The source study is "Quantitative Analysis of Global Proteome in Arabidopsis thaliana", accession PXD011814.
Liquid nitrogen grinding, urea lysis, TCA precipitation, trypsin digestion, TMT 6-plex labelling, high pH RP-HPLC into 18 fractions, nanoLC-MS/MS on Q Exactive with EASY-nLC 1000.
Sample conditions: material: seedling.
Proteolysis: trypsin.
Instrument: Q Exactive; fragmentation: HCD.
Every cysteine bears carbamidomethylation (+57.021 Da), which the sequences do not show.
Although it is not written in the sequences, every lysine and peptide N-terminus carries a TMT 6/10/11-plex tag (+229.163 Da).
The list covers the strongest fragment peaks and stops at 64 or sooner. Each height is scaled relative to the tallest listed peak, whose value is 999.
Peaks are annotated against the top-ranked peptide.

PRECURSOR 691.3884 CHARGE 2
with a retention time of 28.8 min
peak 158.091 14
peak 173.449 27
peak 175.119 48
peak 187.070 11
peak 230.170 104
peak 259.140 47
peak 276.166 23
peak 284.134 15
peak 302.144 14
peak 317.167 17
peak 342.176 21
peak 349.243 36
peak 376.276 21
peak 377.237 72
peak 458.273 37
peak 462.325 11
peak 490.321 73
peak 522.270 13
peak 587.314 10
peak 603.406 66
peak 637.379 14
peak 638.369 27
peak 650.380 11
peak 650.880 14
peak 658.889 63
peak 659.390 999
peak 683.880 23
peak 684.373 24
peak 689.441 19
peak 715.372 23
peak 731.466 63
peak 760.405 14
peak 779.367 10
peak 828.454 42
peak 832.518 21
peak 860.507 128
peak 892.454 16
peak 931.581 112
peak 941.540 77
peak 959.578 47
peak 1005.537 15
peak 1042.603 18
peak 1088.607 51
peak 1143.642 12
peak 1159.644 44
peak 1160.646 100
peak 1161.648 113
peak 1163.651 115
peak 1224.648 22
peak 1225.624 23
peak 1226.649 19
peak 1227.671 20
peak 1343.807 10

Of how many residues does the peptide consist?
9 amino acid residues.

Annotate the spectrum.
y1 175.12 | y2 276.17 | y4 522.27 | y6 779.37 | y7 892.45 | y8 1005.54 | b1 377.24 | b2 490.32 | b3 603.41 | b4 731.47 | b5 860.51 | b6 959.58 | y1-NH3 158.09 | y2-NH3 259.14 | y4-CH4SO 458.27 | y5-CH4SO 587.31 | y6-CH4SO 715.37 | y7-CH4SO 828.45 | y8-CH4SO 941.54 | b7-H2O 1088.61 | a1 349.24 | a2 462.33 | a6 931.58 | precursor-CH4SO++ 659.39 | cleaved tag 230.17

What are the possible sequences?
FLLQEVM[+15.9949]TR
Probability correct: 99%